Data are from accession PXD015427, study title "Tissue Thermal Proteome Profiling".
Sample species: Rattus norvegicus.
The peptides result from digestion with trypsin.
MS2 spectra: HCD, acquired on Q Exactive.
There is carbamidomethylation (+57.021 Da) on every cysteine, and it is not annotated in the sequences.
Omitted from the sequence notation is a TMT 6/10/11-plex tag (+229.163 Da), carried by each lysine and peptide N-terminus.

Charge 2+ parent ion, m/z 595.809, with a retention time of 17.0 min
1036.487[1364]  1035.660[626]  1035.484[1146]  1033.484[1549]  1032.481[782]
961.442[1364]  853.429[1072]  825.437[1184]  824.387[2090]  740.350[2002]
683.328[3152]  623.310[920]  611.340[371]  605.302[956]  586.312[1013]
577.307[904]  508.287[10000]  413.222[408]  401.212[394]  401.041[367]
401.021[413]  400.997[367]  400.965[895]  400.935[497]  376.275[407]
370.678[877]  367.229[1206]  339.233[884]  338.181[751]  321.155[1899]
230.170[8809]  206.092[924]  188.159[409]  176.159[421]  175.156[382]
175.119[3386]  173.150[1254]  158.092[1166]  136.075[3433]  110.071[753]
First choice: HGGSN[Deamidated]GIYR
Certainty: 99%
Other possibilities: none
Modified residues: deamidation on N5
Elemental formula: C48[13C]4H80N15[15N]O16
Monoisotopic mass: 1189.6043 Da
Backbone bonds with an ion: 6 of 8
Neutral mass: 1189.603 Da
Peak identities:
1036.487[1364](unknown)  1035.660[626](unknown)  1035.484[1146](unknown)  1033.484[1549](unknown)  1032.481[782](unknown)
961.442[1364](unknown)  853.429[1072](b7)  825.437[1184](a7)  824.387[2090](y8)  740.350[2002](b6)
683.328[3152](b5)  623.310[920](y5)  611.340[371](unknown)  605.302[956](unknown)  586.312[1013](unknown)
577.307[904](unknown)  508.287[10000](y4)  413.222[408](unknown)  401.212[394](unknown)  401.041[367](unknown)
401.021[413](unknown)  400.997[367](unknown)  400.965[895](unknown)  400.935[497](unknown)  376.275[407](unknown)
370.678[877](b6(2+))  367.229[1206](b1)  339.233[884](a1)  338.181[751](y2)  321.155[1899](y2-NH3)
230.170[8809](cleaved tag)  206.092[924](unknown)  188.159[409](unknown)  176.159[421](unknown)  175.156[382](unknown)
175.119[3386](y1)  173.150[1254](unknown)  158.092[1166](y1-NH3)  136.075[3433](Y immonium)  110.071[753](H immonium)